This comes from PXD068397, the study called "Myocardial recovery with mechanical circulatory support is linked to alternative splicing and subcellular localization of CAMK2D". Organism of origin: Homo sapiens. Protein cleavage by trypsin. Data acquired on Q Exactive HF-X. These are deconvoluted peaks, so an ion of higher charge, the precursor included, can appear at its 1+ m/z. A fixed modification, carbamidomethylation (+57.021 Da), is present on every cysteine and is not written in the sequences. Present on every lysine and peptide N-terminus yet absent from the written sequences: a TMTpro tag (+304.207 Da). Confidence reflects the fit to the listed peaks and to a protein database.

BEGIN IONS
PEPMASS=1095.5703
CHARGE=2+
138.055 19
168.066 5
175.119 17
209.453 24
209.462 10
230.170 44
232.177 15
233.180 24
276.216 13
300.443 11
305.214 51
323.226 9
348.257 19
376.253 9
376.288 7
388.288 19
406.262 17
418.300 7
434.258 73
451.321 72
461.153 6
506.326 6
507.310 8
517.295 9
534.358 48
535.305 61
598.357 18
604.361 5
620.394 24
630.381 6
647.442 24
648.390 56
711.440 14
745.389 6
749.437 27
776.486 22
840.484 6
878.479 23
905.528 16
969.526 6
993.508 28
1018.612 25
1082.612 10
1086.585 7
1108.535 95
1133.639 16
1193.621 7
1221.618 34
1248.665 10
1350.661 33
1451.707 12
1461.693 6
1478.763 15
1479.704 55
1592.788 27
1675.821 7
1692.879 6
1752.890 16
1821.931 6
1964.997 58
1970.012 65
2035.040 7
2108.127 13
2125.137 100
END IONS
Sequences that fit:
#1 ETITEDDIEELM[Oxidation]K - 99%
Modifications: oxidation on M12
Formula: C81[13C]14H158N16[15N]4O35S
Theoretical neutral mass: 2189.1270 Da
Matched intensity: 64%
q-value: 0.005
Neutral mass: 2189.126 Da
Cleavage: one end was not made by the enzyme
Annotation: {"1108.535": "b7", "434.258": "b1", "451.321": "y1", "535.305": "b2", "648.390": "b3", "1479.704": "b10", "305.214": "cleaved tag", "534.358": "y2-CH4SO", "1221.618": "b8", "1350.661": "b9", "993.508": "b6", "749.437": "b4", "1592.788": "b11", "1018.612": "y6-CH4SO", "620.394": "a3", "647.442": "y3-CH4SO", "878.479": "b5", "776.486": "y4-CH4SO", "598.357": "y2", "406.262": "a1", "905.528": "y5-CH4SO", "1133.639": "y7-CH4SO", "1478.763": "y10-CH4SO", "711.440": "y3", "1451.707": "a10", "1082.612": "y6", "1248.665": "y8-CH4SO", "517.295": "b2-H2O", "507.310": "a2", "1675.821": "b12-CH4SO", "1193.621": "a8", "1461.693": "b10-H2O", "630.381": "b3-H2O", "461.153": "internal TEDD", "969.526": "y5", "840.484": "y4", "1692.879": "y12-CH4SO"}